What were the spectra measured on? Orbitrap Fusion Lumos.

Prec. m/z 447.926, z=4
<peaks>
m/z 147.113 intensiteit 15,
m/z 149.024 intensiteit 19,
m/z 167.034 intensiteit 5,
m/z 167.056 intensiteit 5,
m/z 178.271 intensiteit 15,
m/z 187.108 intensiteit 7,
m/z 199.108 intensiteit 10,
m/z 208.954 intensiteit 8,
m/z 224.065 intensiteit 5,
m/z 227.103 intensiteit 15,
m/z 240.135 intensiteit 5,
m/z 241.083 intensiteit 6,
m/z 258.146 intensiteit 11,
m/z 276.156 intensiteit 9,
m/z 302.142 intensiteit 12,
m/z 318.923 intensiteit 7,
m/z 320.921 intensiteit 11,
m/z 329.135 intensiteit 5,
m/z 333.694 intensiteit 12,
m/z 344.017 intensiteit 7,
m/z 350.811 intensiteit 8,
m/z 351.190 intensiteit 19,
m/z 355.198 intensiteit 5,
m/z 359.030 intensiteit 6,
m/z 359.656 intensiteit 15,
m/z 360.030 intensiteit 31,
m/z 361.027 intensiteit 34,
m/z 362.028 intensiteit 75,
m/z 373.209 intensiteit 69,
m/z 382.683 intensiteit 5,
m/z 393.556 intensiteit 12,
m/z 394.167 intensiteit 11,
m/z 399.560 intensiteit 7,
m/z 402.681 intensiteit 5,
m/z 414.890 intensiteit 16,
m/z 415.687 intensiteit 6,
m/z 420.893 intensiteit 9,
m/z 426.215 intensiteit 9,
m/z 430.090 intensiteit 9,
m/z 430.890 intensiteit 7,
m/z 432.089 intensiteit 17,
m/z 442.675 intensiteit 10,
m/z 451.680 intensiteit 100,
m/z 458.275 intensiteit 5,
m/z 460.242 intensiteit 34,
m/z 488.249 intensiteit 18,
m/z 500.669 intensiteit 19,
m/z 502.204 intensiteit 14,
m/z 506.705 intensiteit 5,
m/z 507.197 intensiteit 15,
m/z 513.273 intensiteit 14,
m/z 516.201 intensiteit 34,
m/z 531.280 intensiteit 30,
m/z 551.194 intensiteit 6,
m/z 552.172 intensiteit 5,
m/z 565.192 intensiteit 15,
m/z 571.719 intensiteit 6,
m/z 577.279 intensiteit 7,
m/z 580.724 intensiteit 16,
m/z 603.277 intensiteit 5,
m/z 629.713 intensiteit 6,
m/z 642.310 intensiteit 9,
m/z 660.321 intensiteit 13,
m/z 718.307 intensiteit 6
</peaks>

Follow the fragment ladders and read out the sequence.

Taking the precursor at m/z 447.926 with its charge of 4+, we get a neutral mass of 1787.675 Da.

y series from the C-terminal end, starting value H2O + H+ (19.018):
y1 147.113: +128.095 = K
y2 276.156: +129.043 = E
y3 373.209: +97.053 = P
y4 460.242: +87.033 = S
y5 531.280: +71.038 = A
y6 660.321: +129.041 = E
Difference between MH+ and the last y ion: 1128.36 = a gap, left open

Reading from the N-terminal end, the b series starts at a proton (1.007):
b 351.190: +350.183 = a gap, left open
b 488.249: +137.059 = H
b 603.277: +115.028 = D
b 718.307: +115.030 = D

From b 718.307, y 660.321 and the neutral mass: 411.06 = a gap, left open

Sequence with mass gaps: {350.183}HDD{411.06}EASPEK.

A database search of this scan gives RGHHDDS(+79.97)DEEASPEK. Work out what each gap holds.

350.183 Da is RGH, whose residues add up to 350.181.
411.06 Da is S(+79.97)DE, whose residues add up to 411.068.
Its calculated mass is 1787.675 Da, and the precursor gives 1787.675.

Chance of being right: 99%
Peaks accounted for: y1 (147.113) | y2 (276.156) | y3 (373.209) | y3^2 (187.108) | y4 (460.242) | y5 (531.280) | y6 (660.321) | b3 (351.190) | b4 (488.249) | b5 (603.277) | b5^2 (302.142) | b6 (718.307) | b6^2 (359.656) | b8^2 (500.669) | b9^2 (565.192) | b10^2 (629.713) | y2-H2O (258.146) | y3-H2O (355.198) | y5-H2O (513.273) | y6-H2O (642.310) | b7-H3PO4^2 (394.167) | b8-H3PO4^2 (451.680) | b9-H3PO4^2 (516.201) | b10-H3PO4^2 (580.724) | PE-CO internal (199.108) | PE internal (227.103)